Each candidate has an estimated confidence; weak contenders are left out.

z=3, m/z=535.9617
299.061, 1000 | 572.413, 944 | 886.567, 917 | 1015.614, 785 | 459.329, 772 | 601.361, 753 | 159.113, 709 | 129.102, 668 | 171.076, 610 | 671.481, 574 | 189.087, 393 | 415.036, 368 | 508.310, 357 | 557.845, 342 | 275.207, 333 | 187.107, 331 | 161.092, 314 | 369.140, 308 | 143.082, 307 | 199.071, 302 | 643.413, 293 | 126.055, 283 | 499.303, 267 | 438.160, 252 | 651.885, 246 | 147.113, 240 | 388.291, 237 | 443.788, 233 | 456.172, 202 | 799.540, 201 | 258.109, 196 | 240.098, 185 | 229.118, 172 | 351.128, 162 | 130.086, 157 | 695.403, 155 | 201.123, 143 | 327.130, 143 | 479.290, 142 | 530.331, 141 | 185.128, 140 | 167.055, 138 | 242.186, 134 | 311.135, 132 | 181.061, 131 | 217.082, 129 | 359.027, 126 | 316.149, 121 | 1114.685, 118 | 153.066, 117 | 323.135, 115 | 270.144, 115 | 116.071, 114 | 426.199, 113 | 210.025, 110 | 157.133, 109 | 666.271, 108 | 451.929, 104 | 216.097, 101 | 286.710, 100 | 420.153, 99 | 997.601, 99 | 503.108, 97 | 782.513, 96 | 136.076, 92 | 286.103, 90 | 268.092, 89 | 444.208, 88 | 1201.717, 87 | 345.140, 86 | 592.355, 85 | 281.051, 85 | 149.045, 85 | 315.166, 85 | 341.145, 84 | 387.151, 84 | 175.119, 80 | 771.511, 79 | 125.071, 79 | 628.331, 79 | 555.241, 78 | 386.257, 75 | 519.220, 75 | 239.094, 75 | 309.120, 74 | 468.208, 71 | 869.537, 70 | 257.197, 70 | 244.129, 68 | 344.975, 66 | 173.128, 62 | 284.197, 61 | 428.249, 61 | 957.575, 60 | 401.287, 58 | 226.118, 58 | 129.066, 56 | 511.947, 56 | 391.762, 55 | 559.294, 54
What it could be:
1) ESSTSVESQVIALKK: 0.99
Formula: C68H120N18O26 | Precursor error: +0.7 ppm | Backbone bonds with an ion: 13 of 14 | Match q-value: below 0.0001 | Organism: Drosophila melanogaster | Order not fixed by the main ion series: E1-S2
Peak labels: [(129.102, "y1-H2O"), (130.086, "y1-NH3"), (147.113, "y1"), (157.133, "internal IA-CO"), (159.113, "internal SV-CO"), (185.128, "internal IA"), (187.107, "internal SV"), (189.087, "a2"), (199.071, "b2-H2O"), (201.123, "internal VE-CO"), (216.097, "internal SQ"), (217.082, "b2"), (229.118, "internal VE"), (242.186, "internal LK"), (257.197, "y2-H2O"), (275.207, "y2"), (284.197, "internal VIA"), (286.103, "b3-H2O"), (286.710, "y5^2"), (315.166, "internal SQV"), (316.149, "internal SVE"), (327.130, "internal ESQ-H2O"), (345.140, "internal ESQ"), (387.151, "b4-H2O"), (388.291, "y3"), (391.762, "y7-NH3^2"), (428.249, "internal SQVI"), (443.788, "y8^2"), (444.208, "internal VESQ"), (459.329, "y4"), (499.303, "y9-H2O^2"), (508.310, "y9^2"), (557.845, "y10^2"), (572.413, "y5"), (592.355, "y11-H2O^2"), (601.361, "y11^2"), (651.885, "y12^2"), (671.481, "y6"), (695.403, "y13^2"), (782.513, "y7-NH3"), (799.540, "y7"), (869.537, "y8-NH3"), (886.567, "y8"), (997.601, "y9-H2O"), (1015.614, "y9"), (1114.685, "y10"), (1201.717, "y11")]

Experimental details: The sample was prepared from Drosophila melanogaster. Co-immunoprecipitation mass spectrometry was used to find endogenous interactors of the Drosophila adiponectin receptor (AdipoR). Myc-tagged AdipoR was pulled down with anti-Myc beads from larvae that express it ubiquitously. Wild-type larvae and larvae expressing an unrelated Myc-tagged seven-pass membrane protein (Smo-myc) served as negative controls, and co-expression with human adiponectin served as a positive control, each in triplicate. Recorded for this sample: material: whole larvae lysate; extract: anti-Myc immunoprecipitation. Proteins were digested with trypsin. Tandem mass spectra were obtained on Q Exactive.